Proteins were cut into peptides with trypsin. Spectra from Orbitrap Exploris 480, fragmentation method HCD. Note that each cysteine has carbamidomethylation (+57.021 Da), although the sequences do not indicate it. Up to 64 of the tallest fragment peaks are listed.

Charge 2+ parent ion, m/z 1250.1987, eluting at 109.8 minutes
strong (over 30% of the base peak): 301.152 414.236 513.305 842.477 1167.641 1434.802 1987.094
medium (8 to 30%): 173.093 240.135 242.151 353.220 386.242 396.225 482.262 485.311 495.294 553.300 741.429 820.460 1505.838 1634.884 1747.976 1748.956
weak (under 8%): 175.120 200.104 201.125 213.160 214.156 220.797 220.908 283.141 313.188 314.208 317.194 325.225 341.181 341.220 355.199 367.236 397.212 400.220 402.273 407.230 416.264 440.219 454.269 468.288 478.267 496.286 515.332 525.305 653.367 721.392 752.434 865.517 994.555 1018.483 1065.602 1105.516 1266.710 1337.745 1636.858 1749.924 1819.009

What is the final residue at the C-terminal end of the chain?
R (arginine).

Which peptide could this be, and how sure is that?
TAQLVPAAIEAPAVPLDTPEVVAAR - 99%

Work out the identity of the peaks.
173.093: b2
175.120: y1
200.104: int. AQ
213.160: int. LV
214.156: int. QL-CO
240.135: int. PAA
242.151: int. QL
283.141: b3-H2O
301.152: b3
313.188: int. AQL
317.194: y3
341.220: int. QLV
353.220: int. PAAI
386.242: a4
396.225: b4-H2O
397.212: b4-NH3
414.236: b4
416.264: y4
482.262: int. PAAIE
485.311: a5
495.294: b5-H2O
513.305: b5
515.332: y5
553.300: int. PAAIEA
741.429: y7
752.434: b8
842.477: y8
865.517: b9
994.555: b10
1065.602: b11
1167.641: y11
1266.710: y12
1337.745: y13
1434.802: y14
1505.838: y15
1634.884: y16
1747.976: y17
1819.009: y18
1987.094: y20